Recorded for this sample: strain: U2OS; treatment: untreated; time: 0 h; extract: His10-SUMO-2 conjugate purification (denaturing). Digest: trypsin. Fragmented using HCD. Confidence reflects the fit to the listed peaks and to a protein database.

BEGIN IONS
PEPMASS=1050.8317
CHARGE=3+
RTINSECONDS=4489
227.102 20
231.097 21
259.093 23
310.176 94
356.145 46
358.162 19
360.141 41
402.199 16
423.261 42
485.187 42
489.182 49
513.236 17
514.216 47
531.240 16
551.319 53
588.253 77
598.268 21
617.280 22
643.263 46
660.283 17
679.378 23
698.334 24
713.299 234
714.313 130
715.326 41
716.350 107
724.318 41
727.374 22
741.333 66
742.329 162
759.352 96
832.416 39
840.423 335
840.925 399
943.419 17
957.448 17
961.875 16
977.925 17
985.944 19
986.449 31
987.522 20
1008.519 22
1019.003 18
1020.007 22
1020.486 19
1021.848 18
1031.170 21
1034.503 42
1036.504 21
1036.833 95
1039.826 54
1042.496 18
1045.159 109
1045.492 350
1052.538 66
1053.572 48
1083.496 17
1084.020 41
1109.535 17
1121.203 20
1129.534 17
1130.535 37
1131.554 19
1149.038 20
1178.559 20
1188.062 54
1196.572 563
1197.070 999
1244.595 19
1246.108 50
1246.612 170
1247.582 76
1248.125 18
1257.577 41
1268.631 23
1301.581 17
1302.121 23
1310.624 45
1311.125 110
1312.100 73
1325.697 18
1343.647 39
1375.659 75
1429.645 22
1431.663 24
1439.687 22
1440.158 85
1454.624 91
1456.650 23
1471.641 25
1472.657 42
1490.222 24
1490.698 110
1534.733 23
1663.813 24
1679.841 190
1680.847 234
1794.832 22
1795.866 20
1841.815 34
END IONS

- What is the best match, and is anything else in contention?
  (+43.01)-KTEEEVPEEELDPEERDNFLQQLYK
Probability: 99%
Competing matches: none

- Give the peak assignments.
  310.176 y_2 | 356.145 PEE internal | 358.162 EEV internal | 360.141 TEE internal | 402.199 b_3 | 423.261 y_3 | 485.187 PEEE internal | 489.182 TEEE internal | 513.236 b_4-H2O | 514.216 b_4-NH3 | 531.240 b_4 | 551.319 y_4 | 598.268 PEEEL internal | 643.263 b_5-NH3 | 660.283 b_5 | 679.378 y_5 | 713.299 PEEELD internal | 727.374 y_11²⁺ | 741.333 b_6-H2O | 742.329 b_6-NH3 | 759.352 b_6 | 840.423 y_13²⁺ | 840.925 y_13²⁺ iso1 | 1019.003 y_16²⁺ | 1045.159 precursor-NH3³⁺ | 1045.492 precursor-NH3³⁺ iso1 | 1053.572 y_8 | 1188.062 y_19-NH3²⁺ | 1196.572 y_19²⁺ | 1197.070 y_19²⁺ iso1 | 1246.108 y_20²⁺ | 1302.121 y_21-NH3²⁺ | 1310.624 y_21²⁺ | 1311.125 y_21²⁺ iso1 | 1454.624 b_12-NH3 | 1471.641 b_12 | 1472.657 b_12 iso1 | 1679.841 y_13 | 1680.847 y_13 iso1